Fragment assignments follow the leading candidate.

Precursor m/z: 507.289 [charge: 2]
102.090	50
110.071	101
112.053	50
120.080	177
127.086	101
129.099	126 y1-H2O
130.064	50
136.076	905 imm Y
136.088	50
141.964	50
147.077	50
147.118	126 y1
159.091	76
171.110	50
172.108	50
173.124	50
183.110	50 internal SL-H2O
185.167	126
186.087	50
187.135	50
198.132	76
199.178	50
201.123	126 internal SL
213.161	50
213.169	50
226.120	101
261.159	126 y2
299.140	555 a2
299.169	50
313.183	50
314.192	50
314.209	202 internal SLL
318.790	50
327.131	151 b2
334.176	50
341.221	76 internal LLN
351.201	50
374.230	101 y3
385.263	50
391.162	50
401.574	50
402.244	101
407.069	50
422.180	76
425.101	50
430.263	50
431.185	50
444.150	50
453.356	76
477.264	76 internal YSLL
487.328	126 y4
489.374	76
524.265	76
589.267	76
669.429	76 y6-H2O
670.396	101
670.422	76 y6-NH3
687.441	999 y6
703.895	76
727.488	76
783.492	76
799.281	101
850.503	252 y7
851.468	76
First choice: YYSLLLNK
Confidence: 99%
PTMs: none; Matched intensity: 57%; Cleavages seen: 6 of 7; Precursor neutral mass: 1012.563 Da; Residues the ladder does not order: S3-L4

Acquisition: The biological material was derived from Cannabis sativa. Sample conditions: material: hypocotyl; treatment: control. The digest was prepared with trypsin. Instrument used: TripleTOF 6600. Fragmentation used: CID.